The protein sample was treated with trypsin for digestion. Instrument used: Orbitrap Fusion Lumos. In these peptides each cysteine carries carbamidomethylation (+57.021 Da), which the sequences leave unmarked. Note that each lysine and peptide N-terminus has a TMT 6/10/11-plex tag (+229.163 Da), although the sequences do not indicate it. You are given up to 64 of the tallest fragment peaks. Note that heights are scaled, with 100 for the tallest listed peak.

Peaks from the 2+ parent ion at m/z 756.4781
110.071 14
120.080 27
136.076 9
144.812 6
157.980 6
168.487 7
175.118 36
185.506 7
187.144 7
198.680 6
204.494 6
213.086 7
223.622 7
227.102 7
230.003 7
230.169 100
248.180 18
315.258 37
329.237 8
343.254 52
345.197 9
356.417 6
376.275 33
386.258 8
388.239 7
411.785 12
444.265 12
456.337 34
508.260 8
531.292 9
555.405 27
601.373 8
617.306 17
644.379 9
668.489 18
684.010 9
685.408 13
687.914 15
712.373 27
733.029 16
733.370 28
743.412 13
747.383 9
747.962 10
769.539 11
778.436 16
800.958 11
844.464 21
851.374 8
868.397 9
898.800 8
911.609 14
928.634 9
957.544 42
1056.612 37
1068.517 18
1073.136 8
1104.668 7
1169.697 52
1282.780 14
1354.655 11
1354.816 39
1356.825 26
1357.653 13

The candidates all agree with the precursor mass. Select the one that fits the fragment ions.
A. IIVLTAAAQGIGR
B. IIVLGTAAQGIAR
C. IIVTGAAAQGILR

A
Series b and y, matched ions: 12 for A, 9 for B and 7 for C.

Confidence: 99%
Peak labels:
- 175.12: y1
- 743.41: y8
- 844.46: y9
- 957.54: y10
- 1056.61: y11
- 1169.70: y12
- 343.25: b1
- 456.34: b2
- 555.41: b3
- 668.49: b4
- 769.54: b5
- 911.61: b7
- 315.26: a1
- 747.96: precursor-NH3++
- 230.17: tag ion